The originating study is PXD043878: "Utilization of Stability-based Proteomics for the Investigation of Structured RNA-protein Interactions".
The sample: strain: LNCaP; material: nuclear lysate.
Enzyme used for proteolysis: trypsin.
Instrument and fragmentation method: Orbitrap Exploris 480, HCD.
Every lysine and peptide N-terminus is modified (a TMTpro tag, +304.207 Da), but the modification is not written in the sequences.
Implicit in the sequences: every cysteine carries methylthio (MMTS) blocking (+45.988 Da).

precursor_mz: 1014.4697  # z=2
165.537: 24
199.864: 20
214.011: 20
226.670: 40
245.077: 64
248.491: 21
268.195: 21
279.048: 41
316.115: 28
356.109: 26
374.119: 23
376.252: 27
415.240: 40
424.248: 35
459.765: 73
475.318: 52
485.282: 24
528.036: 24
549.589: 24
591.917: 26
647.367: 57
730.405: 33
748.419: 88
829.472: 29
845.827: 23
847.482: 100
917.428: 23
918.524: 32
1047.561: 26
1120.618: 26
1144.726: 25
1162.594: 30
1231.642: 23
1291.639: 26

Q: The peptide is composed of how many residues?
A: 16 residues in total.

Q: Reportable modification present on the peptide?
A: Negative.

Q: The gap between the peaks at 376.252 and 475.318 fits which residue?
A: The separation is 99.066, consistent with valine (V) at residue mass 99.068.

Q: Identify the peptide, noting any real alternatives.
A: AVGDTVAEDEVVCEIE, 99%

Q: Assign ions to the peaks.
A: {"847.482": "b6", "748.419": "b5", "245.077": "int. ED", "647.367": "b4", "475.318": "b2", "279.048": "int. CE", "730.405": "b5-H2O", "918.524": "b7", "1162.594": "b9", "829.472": "b6-H2O", "316.115": "int. AED", "376.252": "b1", "1291.639": "b10", "356.109": "int. EDE-H2O", "1047.561": "b8", "374.119": "int. EDE"}

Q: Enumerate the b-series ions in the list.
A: b1, b2, b4, b5, b6, b7, b8, b9 and b10.

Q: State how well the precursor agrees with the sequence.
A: We calculate m/z 1014.4773, so the error is -7.5 ppm.

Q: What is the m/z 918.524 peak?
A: Peak at m/z 918.524, assigned b7: the first 7 residues (AVGDTVA), charge 1+.

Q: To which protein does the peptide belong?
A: Dihydrolipoyllysine-residue succinyltransferase component of 2-oxoglutarate dehydrogenase complex, mitochondrial (DLST, P36957), residues 92 to 107.